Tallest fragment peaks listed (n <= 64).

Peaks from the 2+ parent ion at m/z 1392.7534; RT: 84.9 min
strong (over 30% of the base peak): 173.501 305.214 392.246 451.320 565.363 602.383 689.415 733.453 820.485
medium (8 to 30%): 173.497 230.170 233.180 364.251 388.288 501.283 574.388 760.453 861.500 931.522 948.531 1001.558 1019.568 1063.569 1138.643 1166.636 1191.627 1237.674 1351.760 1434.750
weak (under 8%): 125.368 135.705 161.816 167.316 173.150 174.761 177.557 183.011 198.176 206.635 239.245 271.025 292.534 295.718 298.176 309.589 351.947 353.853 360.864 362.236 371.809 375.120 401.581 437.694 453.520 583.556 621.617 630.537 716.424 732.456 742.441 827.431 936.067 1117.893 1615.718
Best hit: [TMTpro]-SPLSATSAFAIATAGANESPANK[TMTpro], high, 99%
Modified residues: a TMTpro tag on the N-terminus and a TMTpro tag on K23
Molecular formula: C109[13C]14H200N28[15N]4O40
Calculated monoisotopic mass: 2783.4951 Da
Mass error: -1.0 ppm
Bonds covered: 16 of 22
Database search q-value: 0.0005
From protein: Ras-specific guanine nucleotide-releasing factor 1 (Rasgrf1, P28818)
Residues: 869-891
Species: Rattus norvegicus
Order not fixed by the main ion series: P2-L3, A12-A14, G15-A16, N17-E18, P20-A21
Identified fragments: 392.246: b1, 733.453: y4, 602.383: b3, 451.320: y1, 305.214: tag ion, 820.485: y5, 689.415: b4, 565.363: y2, 760.453: b5, 1237.674: b10, 1166.636: b9, 1019.568: b8, 574.388: a3, 861.500: b6, 948.531: b7, 364.251: a1, 1063.569: y7, 1191.627: y9, 1001.558: b8-H2O, 1434.750: y12, 1138.643: a9, 931.522: y6-H2O, 298.176: PLS internal, 732.456: a5, 742.441: b5-H2O, 716.424: y4-NH3

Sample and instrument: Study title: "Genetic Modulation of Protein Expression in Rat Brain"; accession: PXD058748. The biological source of the sample is Rattus norvegicus. Recorded for this sample: material: whole brain. Protein cleavage by trypsin. For these measurements the instrument was Orbitrap Fusion and fragmentation was done by HCD.